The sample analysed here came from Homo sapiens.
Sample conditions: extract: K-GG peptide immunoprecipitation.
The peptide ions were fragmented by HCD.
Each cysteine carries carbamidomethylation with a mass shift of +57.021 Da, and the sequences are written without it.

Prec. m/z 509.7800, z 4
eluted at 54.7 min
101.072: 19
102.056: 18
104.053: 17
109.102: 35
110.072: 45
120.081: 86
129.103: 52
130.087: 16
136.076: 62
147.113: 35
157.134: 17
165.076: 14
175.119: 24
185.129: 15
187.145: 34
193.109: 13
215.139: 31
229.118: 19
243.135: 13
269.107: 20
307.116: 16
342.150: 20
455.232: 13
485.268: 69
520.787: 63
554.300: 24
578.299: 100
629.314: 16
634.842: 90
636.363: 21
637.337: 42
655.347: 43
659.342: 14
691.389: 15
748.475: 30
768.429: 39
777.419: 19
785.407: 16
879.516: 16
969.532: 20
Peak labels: 110.07: immonium H | 120.08: immonium F | 129.10: y1-H2O | 130.09: y1-NH3 | 136.08: immonium Y | 147.11: y1 | 187.15: internal TI-CO | 215.14: internal TI | 229.12: internal ID | 455.23: b3 | 485.27: y8++ | 520.79: y9++ | 554.30: b4 | 578.30: y10++ | 634.84: y11++ | 637.34: b5-H2O | 655.35: b5 | 691.39: y12++ | 768.43: b6 | 969.53: y8
ID: KYYVTIIDAPGHRDFIK - 99%
PTMs: none; Chemical formula: C96H146N24O25; Matched intensity: 71%; Cleavages seen: 8 of 16; Neutral mass: 2035.091 Da